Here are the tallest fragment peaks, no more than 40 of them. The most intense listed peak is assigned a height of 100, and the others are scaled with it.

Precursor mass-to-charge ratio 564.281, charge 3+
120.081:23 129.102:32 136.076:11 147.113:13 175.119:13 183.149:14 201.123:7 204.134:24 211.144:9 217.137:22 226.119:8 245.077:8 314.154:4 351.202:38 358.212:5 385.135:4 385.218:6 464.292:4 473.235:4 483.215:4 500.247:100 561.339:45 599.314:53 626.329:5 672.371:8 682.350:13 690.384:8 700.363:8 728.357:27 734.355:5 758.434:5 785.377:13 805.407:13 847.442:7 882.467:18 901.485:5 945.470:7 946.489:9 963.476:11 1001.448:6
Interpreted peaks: 147.11 [y1]; 204.13 [y2]; 351.20 [y3]; 561.34 [y5]; 690.38 [y6]; 805.41 [y7]; 963.48 [y9]; 385.22 [b3]; 500.25 [b4]; 599.31 [b5]; 728.36 [b6]; 785.38 [b7]; 1001.45 [b9]; 129.10 [y1-H2O]; 672.37 [y6-H2O]; 945.47 [y9-H2O]; 473.24 [y9-H2O^2]; 483.22 [b4-NH3]; 700.36 [a6]; 183.15 [int(PI-CO)]; 211.14 [int(PI)]; 245.08 [int(DE)]; 358.21 [int(PIF)]; 120.08 [Imm-F]
Candidate peptides:
#1 RDLDVEGTDEPIFGK - 99%
PTMs: none; Chemical formula: C73H115N19O27; Calculated mass: 1689.8210 Da; Intensity explained: 77%; Backbone bonds with an ion: 11 of 14; Neutral mass: 1689.821 Da

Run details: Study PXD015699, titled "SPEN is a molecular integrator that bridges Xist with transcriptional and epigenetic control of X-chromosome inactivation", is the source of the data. Sample: Mus musculus. The sample: material: nuclear extract; extract: GFP-trap immunoprecipitate. Peptides were generated by digestion with trypsin. The spectra come from Q Exactive HF-X, and fragmentation was by HCD.